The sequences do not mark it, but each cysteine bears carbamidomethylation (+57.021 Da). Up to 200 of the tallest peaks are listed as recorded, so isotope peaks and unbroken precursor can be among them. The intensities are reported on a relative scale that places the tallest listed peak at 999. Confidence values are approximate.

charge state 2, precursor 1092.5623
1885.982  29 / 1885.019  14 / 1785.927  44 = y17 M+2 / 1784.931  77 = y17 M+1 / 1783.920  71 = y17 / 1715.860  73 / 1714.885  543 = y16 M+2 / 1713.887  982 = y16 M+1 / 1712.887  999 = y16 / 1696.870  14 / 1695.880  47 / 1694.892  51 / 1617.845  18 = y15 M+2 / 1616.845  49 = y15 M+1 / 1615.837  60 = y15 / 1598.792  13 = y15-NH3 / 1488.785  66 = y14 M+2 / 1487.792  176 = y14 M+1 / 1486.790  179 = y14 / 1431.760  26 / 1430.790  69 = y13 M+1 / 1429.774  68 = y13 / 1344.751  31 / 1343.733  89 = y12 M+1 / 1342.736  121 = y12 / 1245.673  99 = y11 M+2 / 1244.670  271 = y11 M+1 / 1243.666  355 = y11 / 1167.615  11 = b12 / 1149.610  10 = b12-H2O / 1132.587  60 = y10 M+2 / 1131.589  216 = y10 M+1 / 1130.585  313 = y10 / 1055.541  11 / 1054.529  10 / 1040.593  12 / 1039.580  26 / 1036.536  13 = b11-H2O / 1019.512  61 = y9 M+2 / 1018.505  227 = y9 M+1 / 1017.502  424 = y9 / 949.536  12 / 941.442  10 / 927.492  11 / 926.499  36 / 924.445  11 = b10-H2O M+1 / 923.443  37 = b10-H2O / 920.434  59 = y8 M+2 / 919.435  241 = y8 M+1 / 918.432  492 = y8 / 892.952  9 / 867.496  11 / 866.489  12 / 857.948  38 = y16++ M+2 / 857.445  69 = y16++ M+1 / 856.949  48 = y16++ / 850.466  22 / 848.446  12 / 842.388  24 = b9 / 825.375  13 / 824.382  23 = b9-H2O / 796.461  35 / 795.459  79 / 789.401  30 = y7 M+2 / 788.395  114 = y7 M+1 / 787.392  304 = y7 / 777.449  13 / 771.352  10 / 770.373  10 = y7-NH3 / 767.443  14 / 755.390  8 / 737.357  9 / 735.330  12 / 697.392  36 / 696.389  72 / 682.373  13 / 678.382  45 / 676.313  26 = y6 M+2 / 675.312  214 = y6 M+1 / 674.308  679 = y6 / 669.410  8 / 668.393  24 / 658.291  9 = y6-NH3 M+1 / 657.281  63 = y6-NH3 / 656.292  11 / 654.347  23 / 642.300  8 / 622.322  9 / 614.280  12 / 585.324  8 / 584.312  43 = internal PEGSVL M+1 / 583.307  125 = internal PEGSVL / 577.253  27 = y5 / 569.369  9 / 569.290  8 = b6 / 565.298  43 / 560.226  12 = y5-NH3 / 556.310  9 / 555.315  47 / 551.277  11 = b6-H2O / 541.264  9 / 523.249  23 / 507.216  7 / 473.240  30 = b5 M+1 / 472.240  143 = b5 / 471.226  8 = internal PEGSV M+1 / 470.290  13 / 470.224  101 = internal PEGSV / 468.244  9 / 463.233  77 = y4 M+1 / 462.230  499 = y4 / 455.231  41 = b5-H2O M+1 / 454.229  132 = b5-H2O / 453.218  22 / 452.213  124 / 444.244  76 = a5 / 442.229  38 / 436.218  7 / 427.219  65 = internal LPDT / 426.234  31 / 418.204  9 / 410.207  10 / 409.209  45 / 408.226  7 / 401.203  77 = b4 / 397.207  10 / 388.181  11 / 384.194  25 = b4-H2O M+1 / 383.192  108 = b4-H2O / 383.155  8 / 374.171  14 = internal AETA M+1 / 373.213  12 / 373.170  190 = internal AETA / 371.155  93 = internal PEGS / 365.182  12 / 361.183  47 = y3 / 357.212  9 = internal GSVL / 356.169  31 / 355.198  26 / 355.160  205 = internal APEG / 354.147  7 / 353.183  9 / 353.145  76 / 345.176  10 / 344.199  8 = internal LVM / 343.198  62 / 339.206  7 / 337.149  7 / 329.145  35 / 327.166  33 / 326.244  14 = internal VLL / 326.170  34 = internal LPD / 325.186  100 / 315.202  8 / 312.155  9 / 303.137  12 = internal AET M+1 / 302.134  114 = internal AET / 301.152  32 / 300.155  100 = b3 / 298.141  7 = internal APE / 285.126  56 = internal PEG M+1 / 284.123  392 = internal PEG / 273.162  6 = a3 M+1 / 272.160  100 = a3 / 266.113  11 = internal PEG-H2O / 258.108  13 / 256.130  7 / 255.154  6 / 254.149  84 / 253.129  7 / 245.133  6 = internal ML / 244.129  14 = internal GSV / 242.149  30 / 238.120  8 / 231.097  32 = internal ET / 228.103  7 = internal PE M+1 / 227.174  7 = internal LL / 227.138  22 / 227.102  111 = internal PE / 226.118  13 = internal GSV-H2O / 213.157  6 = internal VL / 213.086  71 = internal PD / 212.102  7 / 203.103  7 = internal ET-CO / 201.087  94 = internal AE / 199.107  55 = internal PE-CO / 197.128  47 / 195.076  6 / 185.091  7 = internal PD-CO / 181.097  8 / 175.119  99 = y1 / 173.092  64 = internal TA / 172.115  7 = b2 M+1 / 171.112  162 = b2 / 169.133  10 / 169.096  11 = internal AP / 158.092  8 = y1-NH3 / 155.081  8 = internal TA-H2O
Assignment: VAETAPEGSVLLVMLPDTGER
Estimated confidence: 99%
Runners-up: -
Modified residues: none
Precursor error: -2.0 ppm
Cleavages seen: 18 of 20
Organism: Ruegeria pomeroyi
Neutral mass: 2183.110 Da
Stretches of unproven order: V1-A2, G19-E20

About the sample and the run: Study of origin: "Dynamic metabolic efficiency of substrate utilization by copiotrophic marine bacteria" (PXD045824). The study covers Alteromonas macleodii and Ruegeria pomeroyi DSS-3. Sample details: strain: DSS-3; material: cells; medium: acetate. Enzyme: trypsin. For these measurements the instrument was Orbitrap Fusion.